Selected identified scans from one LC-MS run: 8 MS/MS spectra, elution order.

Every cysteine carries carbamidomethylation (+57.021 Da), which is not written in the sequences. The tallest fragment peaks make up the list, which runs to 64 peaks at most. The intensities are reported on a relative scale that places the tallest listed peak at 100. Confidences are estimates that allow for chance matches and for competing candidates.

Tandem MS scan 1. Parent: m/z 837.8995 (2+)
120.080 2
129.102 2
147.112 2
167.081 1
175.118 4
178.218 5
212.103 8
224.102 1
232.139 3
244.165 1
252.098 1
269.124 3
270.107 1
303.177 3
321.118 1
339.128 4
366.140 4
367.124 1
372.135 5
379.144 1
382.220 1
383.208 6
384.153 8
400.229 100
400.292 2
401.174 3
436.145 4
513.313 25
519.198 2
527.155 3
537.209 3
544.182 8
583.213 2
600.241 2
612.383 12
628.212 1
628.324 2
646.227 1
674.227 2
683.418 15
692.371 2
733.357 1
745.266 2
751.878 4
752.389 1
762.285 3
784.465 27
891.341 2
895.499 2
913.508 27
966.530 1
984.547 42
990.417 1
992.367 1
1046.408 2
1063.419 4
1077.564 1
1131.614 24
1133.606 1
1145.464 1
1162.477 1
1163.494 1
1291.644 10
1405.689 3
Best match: N(deam)GPNCFAETAVIPAGR (prob. 98%)
Matched peaks:
120.080 2 imm(F)
129.102 2 ?
147.112 2 ?
167.081 1 ?
175.118 4 y1
178.218 5 ?
212.103 8 int PN
224.102 1 ?
232.139 3 y2
244.165 1 ?
252.098 1 b3-H2O
269.124 3 int GPN
270.107 1 b3
303.177 3 y3
321.118 1 ?
339.128 4 ?
366.140 4 b4-H2O
367.124 1 b4-NH3
372.135 5 int PNC
379.144 1 int CFA
382.220 1 y4-H2O
383.208 6 y4-NH3
384.153 8 b4
400.229 100 y4
400.292 2 ?
401.174 3 ?
436.145 4 ?
513.313 25 y5
519.198 2 int PNCF
527.155 3 b5-NH3
537.209 3 ?
544.182 8 b5
583.213 2 ?
600.241 2 ?
612.383 12 y6
628.212 1 ?
628.324 2 ?
646.227 1 ?
674.227 2 b6-NH3
683.418 15 y7
692.371 2 ?
733.357 1 ?
745.266 2 b7-NH3
751.878 4 y14²⁺
752.389 1 y14²⁺ isotope
762.285 3 b7
784.465 27 y8
891.341 2 ?
895.499 2 y9-H2O
913.508 27 y9
966.530 1 y10-H2O
984.547 42 y10
990.417 1 ?
992.367 1 b9
1046.408 2 ?
1063.419 4 b10
1077.564 1 ?
1131.614 24 y11
1133.606 1 ?
1145.464 1 b11-NH3
1162.477 1 b11
1163.494 1 b11 isotope
1291.644 10 y12
1405.689 3 y13

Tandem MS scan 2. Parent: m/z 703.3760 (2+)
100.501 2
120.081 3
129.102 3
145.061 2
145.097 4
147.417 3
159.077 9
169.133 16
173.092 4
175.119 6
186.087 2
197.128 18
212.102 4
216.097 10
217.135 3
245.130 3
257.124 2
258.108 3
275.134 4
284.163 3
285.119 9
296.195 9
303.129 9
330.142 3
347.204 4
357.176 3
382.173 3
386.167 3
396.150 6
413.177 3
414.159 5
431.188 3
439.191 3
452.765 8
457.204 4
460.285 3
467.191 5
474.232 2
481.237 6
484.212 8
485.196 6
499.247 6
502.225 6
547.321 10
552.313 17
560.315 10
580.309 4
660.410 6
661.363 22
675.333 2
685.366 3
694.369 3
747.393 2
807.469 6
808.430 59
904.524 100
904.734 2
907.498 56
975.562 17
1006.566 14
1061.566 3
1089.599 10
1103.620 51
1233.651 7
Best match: ATGSNAPFLSLTAR (prob. 99%)
Matched peaks:
100.501 2 ?
120.081 3 imm(F)
129.102 3 ?
145.061 2 ?
145.097 4 a2
147.417 3 ?
159.077 9 ?
169.133 16 ?
173.092 4 b2
175.119 6 y1
186.087 2 ?
197.128 18 ?
212.102 4 b3-H2O
216.097 10 ?
217.135 3 ?
245.130 3 ?
257.124 2 ?
258.108 3 ?
275.134 4 ?
284.163 3 ?
285.119 9 ?
296.195 9 ?
303.129 9 ?
330.142 3 int GSNA
347.204 4 y3
357.176 3 ?
382.173 3 ?
386.167 3 ?
396.150 6 ?
413.177 3 b5-H2O
414.159 5 b5-NH3
431.188 3 b5
439.191 3 ?
452.765 8 y8²⁺
457.204 4 ?
460.285 3 y4
467.191 5 ?
474.232 2 a6
481.237 6 ?
484.212 8 b6-H2O
485.196 6 b6-NH3
499.247 6 ?
502.225 6 b6
547.321 10 y5
552.313 17 ?
560.315 10 ?
580.309 4 y11-NH3²⁺
660.410 6 y6
661.363 22 ?
675.333 2 ?
685.366 3 ?
694.369 3 p-H2O²⁺
747.393 2 ?
807.469 6 y7
808.430 59 ?
904.524 100 y8
904.734 2 ?
907.498 56 ?
975.562 17 y9
1006.566 14 ?
1061.566 3 ?
1089.599 10 y10
1103.620 51 ?
1233.651 7 y12
Likely interfering peptide: TGGSPVVFTGNLTR/2 at m/z 703.38, with b2 159.077, b3 216.097, b4 303.129, b6 499.247, y5 560.315, y6 661.363, y7 808.430, y8 907.498, y9 1006.566, y10 1103.620

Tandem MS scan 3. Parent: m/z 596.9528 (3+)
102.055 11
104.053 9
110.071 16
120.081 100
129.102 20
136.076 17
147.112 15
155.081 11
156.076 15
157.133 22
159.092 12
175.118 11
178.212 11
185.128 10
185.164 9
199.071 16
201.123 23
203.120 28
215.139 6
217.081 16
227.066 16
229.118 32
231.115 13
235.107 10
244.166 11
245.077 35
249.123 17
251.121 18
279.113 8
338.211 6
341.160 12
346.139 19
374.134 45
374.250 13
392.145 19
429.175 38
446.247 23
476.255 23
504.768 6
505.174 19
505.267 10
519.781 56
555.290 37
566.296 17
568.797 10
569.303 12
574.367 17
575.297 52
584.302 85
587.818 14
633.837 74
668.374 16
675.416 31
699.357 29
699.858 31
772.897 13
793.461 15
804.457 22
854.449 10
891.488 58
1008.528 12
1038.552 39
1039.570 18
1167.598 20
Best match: EDFMVEFSETSLKAR (prob. 99%)
Matched peaks:
102.055 11 a1
104.053 9 imm(M)
110.071 16 ?
120.081 100 imm(F)
129.102 20 ?
136.076 17 ?
147.112 15 ?
155.081 11 ?
156.076 15 ?
157.133 22 ?
159.092 12 ?
175.118 11 y1
178.212 11 ?
185.128 10 ?
185.164 9 ?
199.071 16 ?
201.123 23 int SL
203.120 28 int MV-CO
215.139 6 ?
217.081 16 a2
227.066 16 b2-H2O
229.118 32 int VE
231.115 13 int MV
235.107 10 int FS
244.166 11 ?
245.077 35 b2
249.123 17 ?
251.121 18 int FM-CO
279.113 8 int FM
338.211 6 y6²⁺
341.160 12 ?
346.139 19 ?
374.134 45 b3-H2O
374.250 13 y3
392.145 19 b3
429.175 38 ?
446.247 23 y8²⁺
476.255 23 ?
504.768 6 ?
505.174 19 b4-H2O
505.267 10 ?
519.781 56 y9²⁺
555.290 37 ?
566.296 17 ?
568.797 10 ?
569.303 12 ?
574.367 17 y5
575.297 52 y10-H2O²⁺
584.302 85 y10²⁺
587.818 14 ?
633.837 74 y11²⁺
668.374 16 ?
675.416 31 y6
699.357 29 y12²⁺
699.858 31 y12²⁺ isotope
772.897 13 y13²⁺
793.461 15 ?
804.457 22 y7
854.449 10 ?
891.488 58 y8
1008.528 12 ?
1038.552 39 y9
1039.570 18 y9 isotope
1167.598 20 y10

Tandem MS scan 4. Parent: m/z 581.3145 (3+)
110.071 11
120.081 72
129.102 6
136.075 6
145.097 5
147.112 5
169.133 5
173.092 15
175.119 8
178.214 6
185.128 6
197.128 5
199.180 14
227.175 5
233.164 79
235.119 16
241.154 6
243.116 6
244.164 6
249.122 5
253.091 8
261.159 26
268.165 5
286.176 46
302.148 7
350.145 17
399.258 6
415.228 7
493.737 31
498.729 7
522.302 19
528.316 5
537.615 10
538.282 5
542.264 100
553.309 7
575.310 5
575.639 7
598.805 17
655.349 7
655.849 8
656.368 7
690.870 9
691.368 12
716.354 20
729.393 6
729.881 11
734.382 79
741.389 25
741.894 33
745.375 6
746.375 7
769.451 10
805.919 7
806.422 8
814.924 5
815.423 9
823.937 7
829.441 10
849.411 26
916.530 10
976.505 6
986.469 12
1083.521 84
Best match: LFTALLPHDPDLAYR (prob. 99%)
Matched peaks:
110.071 11 imm(H)
120.081 72 imm(F)
129.102 6 ?
136.075 6 imm(Y)
145.097 5 int TA-CO
147.112 5 ?
169.133 5 ?
173.092 15 int TA
175.119 8 y1
178.214 6 ?
185.128 6 int AL
197.128 5 ?
199.180 14 int LL-CO
227.175 5 int LL
233.164 79 a2
235.119 16 int PH
241.154 6 ?
243.116 6 ?
244.164 6 ?
249.122 5 int FT
253.091 8 int HD
261.159 26 b2
268.165 5 int TAL-H2O
286.176 46 int TAL
302.148 7 ?
350.145 17 int PHD
399.258 6 int TALL
415.228 7 ?
493.737 31 y8²⁺
498.729 7 ?
522.302 19 y4
528.316 5 b5-H2O
537.615 10 ?
538.282 5 ?
542.264 100 y9²⁺
553.309 7 b10²⁺
575.310 5 p-H2O³⁺
575.639 7 p-NH3³⁺
598.805 17 y10²⁺
655.349 7 y11²⁺
655.849 8 y11²⁺ isotope
656.368 7 ?
690.870 9 y12²⁺
691.368 12 y12²⁺ isotope
716.354 20 ?
729.393 6 ?
729.881 11 ?
734.382 79 y6
741.389 25 y13²⁺
741.894 33 y13²⁺ isotope
745.375 6 ?
746.375 7 ?
769.451 10 ?
805.919 7 y14-H2O²⁺
806.422 8 y14-H2O²⁺ isotope
814.924 5 y14²⁺
815.423 9 y14²⁺ isotope
823.937 7 ?
829.441 10 ?
849.411 26 y7
916.530 10 ?
976.505 6 ?
986.469 12 y8
1083.521 84 y9

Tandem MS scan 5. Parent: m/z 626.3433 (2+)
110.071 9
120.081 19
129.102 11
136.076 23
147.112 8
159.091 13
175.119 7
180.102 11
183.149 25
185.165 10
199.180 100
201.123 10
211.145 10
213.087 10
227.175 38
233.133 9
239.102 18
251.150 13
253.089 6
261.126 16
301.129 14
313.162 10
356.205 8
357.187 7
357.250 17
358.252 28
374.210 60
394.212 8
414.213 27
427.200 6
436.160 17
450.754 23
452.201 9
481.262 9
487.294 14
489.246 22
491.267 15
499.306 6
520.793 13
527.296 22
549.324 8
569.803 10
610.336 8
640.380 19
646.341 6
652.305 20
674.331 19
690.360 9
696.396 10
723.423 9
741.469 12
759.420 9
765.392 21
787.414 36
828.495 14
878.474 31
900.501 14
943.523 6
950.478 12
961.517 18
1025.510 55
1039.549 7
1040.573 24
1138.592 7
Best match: IIM(ox)ILYHLYG (prob. 99%)
Matched peaks:
110.071 9 imm(H)
120.081 19 ?
129.102 11 ?
136.076 23 imm(Y)
147.112 8 ?
159.091 13 ?
175.119 7 ?
180.102 11 ?
183.149 25 ?
185.165 10 ?
199.180 100 a2
201.123 10 ?
211.145 10 ?
213.087 10 ?
227.175 38 b2
233.133 9 int IM(ox)-CO
239.102 18 y2
251.150 13 int HL
253.089 6 ?
261.126 16 int IM(ox)
301.129 14 int YH
313.162 10 ?
356.205 8 ?
357.187 7 ?
357.250 17 ?
358.252 28 ?
374.210 60 b3
394.212 8 ?
414.213 27 int LYH
427.200 6 ?
436.160 17 ?
450.754 23 b7²⁺
452.201 9 ?
481.262 9 ?
487.294 14 b4
489.246 22 y4
491.267 15 ?
499.306 6 ?
520.793 13 ?
527.296 22 int ILYH
549.324 8 ?
569.803 10 y9²⁺
610.336 8 ?
640.380 19 ?
646.341 6 ?
652.305 20 y5
674.331 19 ?
690.360 9 ?
696.396 10 ?
723.423 9 ?
741.469 12 ?
759.420 9 ?
765.392 21 y6
787.414 36 ?
828.495 14 ?
878.474 31 y7
900.501 14 b7
943.523 6 ?
950.478 12 ?
961.517 18 y8-CH4SO
1025.510 55 y8
1039.549 7 ?
1040.573 24 ?
1138.592 7 y9

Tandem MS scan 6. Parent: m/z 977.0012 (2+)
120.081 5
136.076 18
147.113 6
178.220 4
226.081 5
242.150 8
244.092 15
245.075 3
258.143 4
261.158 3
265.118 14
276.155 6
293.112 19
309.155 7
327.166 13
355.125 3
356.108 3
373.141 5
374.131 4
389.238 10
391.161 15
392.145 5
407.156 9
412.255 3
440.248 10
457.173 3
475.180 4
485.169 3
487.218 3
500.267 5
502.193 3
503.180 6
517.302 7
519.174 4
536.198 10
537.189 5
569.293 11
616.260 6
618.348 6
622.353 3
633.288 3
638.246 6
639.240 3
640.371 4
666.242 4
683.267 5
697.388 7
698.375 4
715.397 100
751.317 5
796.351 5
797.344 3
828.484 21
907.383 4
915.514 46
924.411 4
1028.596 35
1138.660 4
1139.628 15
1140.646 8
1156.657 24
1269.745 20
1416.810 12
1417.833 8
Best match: YENEFLQLSLPTQLEK with an M+1 precursor (prob. 90%)
Matched peaks:
120.081 5 imm(F)
136.076 18 imm(Y)
147.113 6 y1
178.220 4 ?
226.081 5 int EN-H2O
242.150 8 int LQ
244.092 15 int EN
245.075 3 ?
258.143 4 y2-H2O
261.158 3 int FL
265.118 14 a2
276.155 6 y2
293.112 19 b2
309.155 7 int PTQ-H2O
327.166 13 int PTQ
355.125 3 int ENE-H2O
356.108 3 ?
373.141 5 int ENE
374.131 4 ?
389.238 10 y3
391.161 15 int NEF
392.145 5 ?
407.156 9 b3
412.255 3 ?
440.248 10 int LPTQ
457.173 3 ?
475.180 4 ?
485.169 3 ?
487.218 3 ?
500.267 5 y4-NH3
502.193 3 ?
503.180 6 ?
517.302 7 y4
519.174 4 b4-NH3
536.198 10 b4
537.189 5 ?
569.293 11 int PTQLE
616.260 6 ?
618.348 6 y5
622.353 3 ?
633.288 3 ?
638.246 6 ?
639.240 3 ?
640.371 4 ?
666.242 4 b5-NH3
683.267 5 b5
697.388 7 y6-H2O
698.375 4 y6-NH3
715.397 100 y6
751.317 5 ?
796.351 5 b6
797.344 3 b6 isotope
828.484 21 y7
907.383 4 b7-NH3
915.514 46 y8
924.411 4 b7
1028.596 35 y9
1138.660 4 ?
1139.628 15 y10-NH3
1140.646 8 y10-NH3 isotope
1156.657 24 y10
1269.745 20 y11
1416.810 12 y12
1417.833 8 y12 isotope

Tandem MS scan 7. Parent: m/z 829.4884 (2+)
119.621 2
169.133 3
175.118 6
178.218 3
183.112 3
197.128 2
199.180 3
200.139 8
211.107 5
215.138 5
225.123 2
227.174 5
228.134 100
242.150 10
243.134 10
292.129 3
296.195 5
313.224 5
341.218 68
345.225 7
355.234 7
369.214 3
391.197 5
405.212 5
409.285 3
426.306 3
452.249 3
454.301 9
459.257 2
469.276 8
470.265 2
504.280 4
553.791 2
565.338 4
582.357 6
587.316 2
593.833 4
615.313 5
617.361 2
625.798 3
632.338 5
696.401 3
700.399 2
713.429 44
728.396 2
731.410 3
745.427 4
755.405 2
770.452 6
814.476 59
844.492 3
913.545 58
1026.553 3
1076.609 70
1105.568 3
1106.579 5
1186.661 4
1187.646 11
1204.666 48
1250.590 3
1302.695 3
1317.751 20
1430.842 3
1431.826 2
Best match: INILQYVTPTAVGIR (prob. 99%)
Matched peaks:
119.621 2 ?
169.133 3 ?
175.118 6 y1
178.218 3 ?
183.112 3 ?
197.128 2 ?
199.180 3 int IL-CO
200.139 8 a2
211.107 5 b2-NH3
215.138 5 ?
225.123 2 ?
227.174 5 int IL
228.134 100 b2
242.150 10 int LQ
243.134 10 ?
292.129 3 int QY
296.195 5 ?
313.224 5 a3
341.218 68 b3
345.225 7 y3
355.234 7 int ILQ
369.214 3 int PTAV
391.197 5 int QYV
405.212 5 int LQY
409.285 3 ?
426.306 3 a4
452.249 3 ?
454.301 9 b4
459.257 2 ?
469.276 8 int NILQ
470.265 2 ?
504.280 4 int LQYV
553.791 2 ?
565.338 4 b5-NH3
582.357 6 b5
587.316 2 ?
593.833 4 y11-H2O²⁺
615.313 5 ?
617.361 2 ?
625.798 3 ?
632.338 5 ?
696.401 3 y7-NH3
700.399 2 ?
713.429 44 y7
728.396 2 b6-NH3
731.410 3 ?
745.427 4 b6
755.405 2 ?
770.452 6 ?
814.476 59 y8
844.492 3 b7
913.545 58 y9
1026.553 3 ?
1076.609 70 y10
1105.568 3 ?
1106.579 5 ?
1186.661 4 y11-H2O
1187.646 11 y11-NH3
1204.666 48 y11
1250.590 3 ?
1302.695 3 ?
1317.751 20 y12
1430.842 3 y13
1431.826 2 y13 isotope

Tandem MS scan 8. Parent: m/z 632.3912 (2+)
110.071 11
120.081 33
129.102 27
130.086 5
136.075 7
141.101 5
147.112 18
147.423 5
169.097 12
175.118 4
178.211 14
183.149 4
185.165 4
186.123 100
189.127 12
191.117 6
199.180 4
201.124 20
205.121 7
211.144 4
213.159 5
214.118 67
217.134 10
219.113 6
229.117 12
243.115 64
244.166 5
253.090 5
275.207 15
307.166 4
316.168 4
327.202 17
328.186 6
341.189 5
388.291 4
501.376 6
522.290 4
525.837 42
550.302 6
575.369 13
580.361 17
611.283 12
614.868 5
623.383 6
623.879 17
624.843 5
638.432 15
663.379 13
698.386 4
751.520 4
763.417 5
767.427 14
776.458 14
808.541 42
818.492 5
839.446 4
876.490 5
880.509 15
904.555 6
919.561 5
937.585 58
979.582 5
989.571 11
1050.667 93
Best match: NVLEGIHLIKK (prob. 99%)
Matched peaks:
110.071 11 imm(H)
120.081 33 ?
129.102 27 y1-H2O
130.086 5 y1-NH3
136.075 7 ?
141.101 5 ?
147.112 18 y1
147.423 5 ?
169.097 12 ?
175.118 4 ?
178.211 14 ?
183.149 4 ?
185.165 4 int VL-CO
186.123 100 a2
189.127 12 ?
191.117 6 ?
199.180 4 ?
201.124 20 ?
205.121 7 ?
211.144 4 ?
213.159 5 int VL
214.118 67 b2
217.134 10 ?
219.113 6 ?
229.117 12 ?
243.115 64 ?
244.166 5 ?
253.090 5 ?
275.207 15 y2
307.166 4 ?
316.168 4 ?
327.202 17 b3
328.186 6 ?
341.189 5 ?
388.291 4 y3
501.376 6 y4
522.290 4 ?
525.837 42 y9²⁺
550.302 6 ?
575.369 13 y10²⁺
580.361 17 ?
611.283 12 ?
614.868 5 ?
623.383 6 p-H2O²⁺
623.879 17 p-NH3²⁺
624.843 5 ?
638.432 15 y5
663.379 13 ?
698.386 4 ?
751.520 4 y6
763.417 5 b7
767.427 14 ?
776.458 14 ?
808.541 42 y7
818.492 5 ?
839.446 4 ?
876.490 5 b8
880.509 15 ?
904.555 6 ?
919.561 5 y8-H2O
937.585 58 y8
979.582 5 ?
989.571 11 b9
1050.667 93 y9

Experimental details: Sample conditions: run type: standard; material: synthetic tryptic peptide pool. The mass spectrometer used was Orbitrap Fusion ETD, with HCD as the fragmentation method. The sample consists of synthetic peptides.